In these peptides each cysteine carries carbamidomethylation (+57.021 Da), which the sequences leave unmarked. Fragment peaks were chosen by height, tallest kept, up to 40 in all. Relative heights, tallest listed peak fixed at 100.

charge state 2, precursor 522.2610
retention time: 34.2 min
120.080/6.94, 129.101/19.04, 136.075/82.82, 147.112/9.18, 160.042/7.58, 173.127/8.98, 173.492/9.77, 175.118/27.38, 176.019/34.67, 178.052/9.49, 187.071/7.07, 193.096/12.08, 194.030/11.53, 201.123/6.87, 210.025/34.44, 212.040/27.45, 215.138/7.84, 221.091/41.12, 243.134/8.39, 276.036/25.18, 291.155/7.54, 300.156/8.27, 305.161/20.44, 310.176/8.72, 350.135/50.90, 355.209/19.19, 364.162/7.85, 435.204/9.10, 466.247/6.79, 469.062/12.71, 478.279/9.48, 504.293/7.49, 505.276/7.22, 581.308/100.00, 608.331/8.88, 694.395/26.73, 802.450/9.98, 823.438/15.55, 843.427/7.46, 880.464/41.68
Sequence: ELGYDRYK, highly likely
Modifications: none | Formula: C47H70N12O15 | Matched intensity: 32% | Bonds covered: 5 of 7 | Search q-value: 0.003 | Protein match: Dynein light chain Tctex-type protein 2B (Dynlt2b, Q9CQ66) | Location: 85-92 | Taxon: Mus musculus | Precursor neutral mass: 1042.507 Da | Order taken from the database: E1-L2, D5-R6
Matched peaks:
y4 581.308
imm. Y 136.075
y1-H2O 129.101
y1 147.112
y2 310.176
b2 243.134
b3 300.156
a2 215.138
y4++ 291.155

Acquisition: The sample derives from Mus musculus. The peptides result from digestion with trypsin. How were the spectra acquired? On Orbitrap Fusion Lumos, using HCD.